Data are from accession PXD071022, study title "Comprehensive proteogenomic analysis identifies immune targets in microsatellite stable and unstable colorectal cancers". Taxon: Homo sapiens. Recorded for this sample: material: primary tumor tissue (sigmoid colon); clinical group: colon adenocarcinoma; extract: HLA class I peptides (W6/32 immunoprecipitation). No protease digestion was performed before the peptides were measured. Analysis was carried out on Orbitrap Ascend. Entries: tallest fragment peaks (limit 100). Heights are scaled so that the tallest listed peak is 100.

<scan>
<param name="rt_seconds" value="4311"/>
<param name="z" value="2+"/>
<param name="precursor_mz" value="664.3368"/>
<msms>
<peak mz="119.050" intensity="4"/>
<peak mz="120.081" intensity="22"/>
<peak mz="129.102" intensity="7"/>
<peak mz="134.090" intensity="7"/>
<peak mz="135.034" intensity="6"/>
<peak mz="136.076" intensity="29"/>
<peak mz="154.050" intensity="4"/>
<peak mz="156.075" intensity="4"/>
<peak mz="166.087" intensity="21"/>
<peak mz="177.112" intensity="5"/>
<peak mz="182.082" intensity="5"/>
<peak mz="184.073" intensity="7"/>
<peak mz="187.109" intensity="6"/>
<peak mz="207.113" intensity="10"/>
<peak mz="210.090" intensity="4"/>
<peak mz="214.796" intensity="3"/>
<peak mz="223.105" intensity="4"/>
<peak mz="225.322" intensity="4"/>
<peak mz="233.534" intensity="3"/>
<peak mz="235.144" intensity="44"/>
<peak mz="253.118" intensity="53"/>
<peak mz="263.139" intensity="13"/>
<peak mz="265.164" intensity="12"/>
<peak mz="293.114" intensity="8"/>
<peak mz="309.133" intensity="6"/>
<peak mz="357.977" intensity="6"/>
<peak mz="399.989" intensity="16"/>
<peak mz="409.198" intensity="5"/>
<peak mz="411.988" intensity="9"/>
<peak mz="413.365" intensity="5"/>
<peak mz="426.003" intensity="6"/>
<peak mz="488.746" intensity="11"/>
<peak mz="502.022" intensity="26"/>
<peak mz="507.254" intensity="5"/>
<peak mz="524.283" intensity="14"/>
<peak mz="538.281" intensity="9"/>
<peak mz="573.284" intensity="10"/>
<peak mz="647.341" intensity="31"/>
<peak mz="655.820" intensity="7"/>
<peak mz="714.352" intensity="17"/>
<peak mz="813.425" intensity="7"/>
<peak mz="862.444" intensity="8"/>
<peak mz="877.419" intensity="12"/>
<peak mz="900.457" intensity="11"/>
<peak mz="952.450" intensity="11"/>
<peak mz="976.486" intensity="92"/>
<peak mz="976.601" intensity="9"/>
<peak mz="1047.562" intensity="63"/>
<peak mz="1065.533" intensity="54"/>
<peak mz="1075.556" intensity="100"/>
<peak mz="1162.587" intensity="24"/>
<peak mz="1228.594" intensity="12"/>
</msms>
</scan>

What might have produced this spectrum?
VYLDRGTGNVSF
Confidence: 0.99

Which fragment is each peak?
Imm-F	120.081
Imm-Y	136.076
y1	166.087
internal VS	187.109
a2	235.144
y2	253.118
b2	263.139
b9 2+	488.746
b10 2+	538.281
b11-NH3 2+	573.284
p-NH3 2+	655.820
b8	862.444
y9	952.450
b9	976.486
a10	1047.562
y10	1065.533
b10	1075.556
b11	1162.587
y11	1228.594

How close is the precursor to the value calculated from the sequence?
That is an error of +1.7 ppm, since the calculated m/z is 664.3357.

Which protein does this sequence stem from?
E3 ubiquitin-protein ligase TRIM4 (TRIM4, Q9C037), residues 448 to 459.